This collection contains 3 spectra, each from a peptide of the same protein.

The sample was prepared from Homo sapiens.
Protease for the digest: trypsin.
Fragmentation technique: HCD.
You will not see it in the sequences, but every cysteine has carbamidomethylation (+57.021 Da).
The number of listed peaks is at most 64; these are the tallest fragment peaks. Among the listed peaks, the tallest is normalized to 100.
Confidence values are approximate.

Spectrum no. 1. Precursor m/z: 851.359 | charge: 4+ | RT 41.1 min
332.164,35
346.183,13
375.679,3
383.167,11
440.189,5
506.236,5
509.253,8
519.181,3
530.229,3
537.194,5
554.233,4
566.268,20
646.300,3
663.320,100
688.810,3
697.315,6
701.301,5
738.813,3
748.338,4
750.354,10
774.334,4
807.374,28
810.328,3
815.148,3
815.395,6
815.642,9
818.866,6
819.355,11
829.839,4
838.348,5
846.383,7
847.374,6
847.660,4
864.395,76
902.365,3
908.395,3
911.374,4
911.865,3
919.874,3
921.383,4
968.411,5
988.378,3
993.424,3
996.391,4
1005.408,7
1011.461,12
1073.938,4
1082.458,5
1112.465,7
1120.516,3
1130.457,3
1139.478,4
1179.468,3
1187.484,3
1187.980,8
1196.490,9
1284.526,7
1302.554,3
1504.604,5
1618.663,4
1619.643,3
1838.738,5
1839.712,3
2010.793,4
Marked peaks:
ion	m/z
y4+	346.183
y5+ +Y	509.253
y6+ +G	566.268
y7+ +P	663.320
y7++	332.164
y8+ +S	750.354
y8++	375.679
y9+ +G	807.374
y10+ +G	864.395
y11+ +F	1011.461
y11++	506.236
y16++	697.315
b6+	537.194
b10+	908.395
b12+ +GF	1112.465
b14+ +GD	1284.526
b16+ +GY	1504.604
b17+ +N	1618.663
b18++ +G	838.348
b19+ +Y	1838.738
b19++	919.874
b22++ +GGG	1005.408
b26++	1139.478
b27++ +N	1196.490
y7-NH3+	646.300
y10-H2O+	846.383
y10-NH3+	847.374
y16-NH3++	688.810
y19-NH3++	774.334
b6-H2O+	519.181
b18-NH3++	829.839
b22-H2O++	996.391
b24-NH3++	1073.938
b26-H2O++	1130.457
b27-H2O++	1187.484
b27-NH3++	1187.980
int PGGGN	383.167
Proposed sequence: GGSDGYGSGR[Methyl]GFGDGYNGYGGGPGGGNFGGSPGYGGGR [99%]

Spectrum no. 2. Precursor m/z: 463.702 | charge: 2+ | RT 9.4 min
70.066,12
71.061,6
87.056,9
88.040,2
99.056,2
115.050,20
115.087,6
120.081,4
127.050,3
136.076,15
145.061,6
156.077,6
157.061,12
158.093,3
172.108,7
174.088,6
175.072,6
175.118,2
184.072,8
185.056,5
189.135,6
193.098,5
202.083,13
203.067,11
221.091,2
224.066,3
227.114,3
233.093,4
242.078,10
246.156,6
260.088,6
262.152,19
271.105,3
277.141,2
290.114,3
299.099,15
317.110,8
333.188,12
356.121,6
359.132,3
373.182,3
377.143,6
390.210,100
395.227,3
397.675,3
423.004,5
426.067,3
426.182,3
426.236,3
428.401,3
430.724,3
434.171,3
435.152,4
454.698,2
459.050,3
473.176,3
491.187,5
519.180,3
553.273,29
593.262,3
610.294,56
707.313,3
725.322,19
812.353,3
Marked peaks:
ion	m/z
y1+ +R[Methyl]	189.135
y2+ +G	246.156
y3+ +S	333.188
y4+ +G	390.210
y5+ +Y	553.273
y5++	277.141
y6+ +G	610.294
y7+ +D	725.322
y8+ +S	812.353
b2+ +GG	115.050
b3+ +S	202.083
b4+ +D	317.110
y1-NH3+	172.108
y4-NH3+	373.182
y7-H2O+	707.313
y8-H2O++	397.675
y9-H2O++	426.182
b3-H2O+	184.072
b4-H2O+	299.099
b5-H2O+	356.121
b6-H2O+	519.180
a2+	87.056
a3+	174.088
precursor-H2O++	454.698
int GS-H2O	127.050
int GS	145.061
int SD-CO	175.072
int SD-H2O	185.056
int GY-CO	193.098
int SD	203.067
int GY	221.091
int GSD-H2O	242.078
int GSD	260.088
D immonium	88.040
Y immonium	136.076
Proposed sequence: GGSDGYGSGR[Methyl] [99%]

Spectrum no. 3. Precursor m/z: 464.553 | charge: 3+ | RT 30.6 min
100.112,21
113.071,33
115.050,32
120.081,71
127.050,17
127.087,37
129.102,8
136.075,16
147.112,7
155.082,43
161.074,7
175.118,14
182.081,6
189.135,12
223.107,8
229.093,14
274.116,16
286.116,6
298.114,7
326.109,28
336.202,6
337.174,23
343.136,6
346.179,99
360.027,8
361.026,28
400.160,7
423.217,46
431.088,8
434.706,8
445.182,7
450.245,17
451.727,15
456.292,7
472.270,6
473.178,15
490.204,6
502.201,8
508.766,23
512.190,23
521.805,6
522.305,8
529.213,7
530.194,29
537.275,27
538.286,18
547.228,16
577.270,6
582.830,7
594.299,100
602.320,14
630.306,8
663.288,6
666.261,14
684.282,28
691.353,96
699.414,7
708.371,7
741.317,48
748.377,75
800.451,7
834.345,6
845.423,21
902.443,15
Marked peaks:
ion	m/z
y1+ +R[Methyl]	189.135
y2+ +F	336.202
y3+ +N	450.245
y4+ +S	537.275
y5+ +G	594.299
y6+ +P	691.353
y6++	346.179
y7+ +G	748.377
y8+ +P	845.423
y8++	423.217
y9+ +G	902.443
y9++	451.727
b2+ +GG	115.050
b4+ +GG	229.093
b5+ +N	343.136
b6+ +F	490.204
b7+ +G	547.228
y5-NH3+	577.270
y6-H2O++	337.174
y13-H2O++	630.306
b5-NH3+	326.109
b6-NH3+	473.178
b7-H2O+	529.213
b7-NH3+	530.194
b9-NH3+	684.282
int GP-CO	127.087
int GP	155.082
int GGGN	286.116
F immonium	120.081
Proposed sequence: GGGGNFGPGPGSNFR[Methyl] [99%]

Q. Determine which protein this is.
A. Heterogeneous nuclear ribonucleoproteins A2/B1 (HNRNPA2B1, P22626).

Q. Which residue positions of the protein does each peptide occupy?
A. GGGGNFGPGPGSNFR (214-228), GGSDGYGSGR (229-238), GGSDGYGSGRGFGDGYNGYGGGPGGGNFGGSPGYGGGR (229-266).

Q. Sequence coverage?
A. 15% of the protein: 53 of 353 residues.